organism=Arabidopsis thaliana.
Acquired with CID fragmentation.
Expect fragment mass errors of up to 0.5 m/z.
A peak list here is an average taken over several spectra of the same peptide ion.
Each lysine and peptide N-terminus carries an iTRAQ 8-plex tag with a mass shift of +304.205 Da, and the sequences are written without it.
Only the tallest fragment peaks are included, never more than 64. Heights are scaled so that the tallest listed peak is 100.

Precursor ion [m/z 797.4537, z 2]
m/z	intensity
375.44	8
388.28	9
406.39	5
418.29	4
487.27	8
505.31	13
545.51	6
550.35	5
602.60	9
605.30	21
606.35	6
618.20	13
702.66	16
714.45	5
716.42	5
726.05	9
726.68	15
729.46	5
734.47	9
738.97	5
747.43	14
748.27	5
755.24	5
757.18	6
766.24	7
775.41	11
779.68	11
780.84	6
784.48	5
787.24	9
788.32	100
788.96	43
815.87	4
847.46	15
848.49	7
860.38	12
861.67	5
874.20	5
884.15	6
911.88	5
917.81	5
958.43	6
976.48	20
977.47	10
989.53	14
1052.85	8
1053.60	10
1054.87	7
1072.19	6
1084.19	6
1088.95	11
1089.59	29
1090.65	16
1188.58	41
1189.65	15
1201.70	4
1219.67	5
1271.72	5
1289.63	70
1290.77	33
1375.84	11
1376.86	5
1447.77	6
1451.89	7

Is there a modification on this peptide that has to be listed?
No reportable modification.

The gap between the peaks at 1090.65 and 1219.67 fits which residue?
Between the peaks lies a gap of 129.02, matching glutamate (E), for which the residue mass is 129.04.

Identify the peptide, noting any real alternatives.
TVLELETELSR
Est. probability: 99%
Other possibilities: none

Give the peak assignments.
505.31 (b2) | 545.51 (y9^2+) | 605.30 (y5) | 606.35 (y5 iso1) | 716.42 (y6-H2O) | 729.46 (b4-H2O) | 734.47 (y6) | 747.43 (b4) | 748.27 (b4 iso1) | 788.32 (parent-H2O^2+) | 847.46 (y7) | 848.49 (y7 iso1) | 860.38 (b5) | 958.43 (y8-H2O) | 976.48 (y8) | 977.47 (y8 iso1) | 989.53 (b6) | 1089.59 (y9) | 1090.65 (b7) | 1188.58 (y10) | 1189.65 (y10 iso1) | 1201.70 (b8-H2O) | 1219.67 (b8)

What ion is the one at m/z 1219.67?
That's b8 at m/z 1219.67, in other words the first 8 residues (TVLELETE), charge 1+.

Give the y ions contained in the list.
y5, y6, y7, y8, y9 and y10.

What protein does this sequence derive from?
Phragmoplastin DRP1A (DRP1A, P42697), residues 309 to 319.

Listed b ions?
b2, b4, b5, b6, b7 and b8.